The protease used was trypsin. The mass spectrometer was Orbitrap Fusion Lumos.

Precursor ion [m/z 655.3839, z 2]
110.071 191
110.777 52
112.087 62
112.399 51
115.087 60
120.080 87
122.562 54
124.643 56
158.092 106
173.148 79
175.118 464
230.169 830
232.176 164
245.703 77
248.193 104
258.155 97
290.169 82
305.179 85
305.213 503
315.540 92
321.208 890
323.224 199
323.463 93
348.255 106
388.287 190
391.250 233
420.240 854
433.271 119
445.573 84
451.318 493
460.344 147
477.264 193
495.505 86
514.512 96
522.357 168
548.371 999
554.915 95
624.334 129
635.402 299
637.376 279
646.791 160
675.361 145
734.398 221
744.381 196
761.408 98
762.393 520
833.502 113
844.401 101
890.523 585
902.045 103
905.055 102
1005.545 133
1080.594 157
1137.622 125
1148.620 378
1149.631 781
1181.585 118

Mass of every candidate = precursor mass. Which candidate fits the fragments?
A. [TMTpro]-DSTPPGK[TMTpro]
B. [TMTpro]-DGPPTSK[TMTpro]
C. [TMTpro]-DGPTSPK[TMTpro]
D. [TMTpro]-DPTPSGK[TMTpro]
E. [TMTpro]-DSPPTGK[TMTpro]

C ([TMTpro]-DGPTSPK[TMTpro]).

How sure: 0.98
Identified fragments:
- tag ion, 305.213
- b1, 420.240
- y1, 451.318
- b2, 477.264
- y2, 548.371
- y3, 635.402
- b4, 675.361
- a5, 734.398
- b5-H2O, 744.381
- b5, 762.393
- y5, 833.502
- y6, 890.523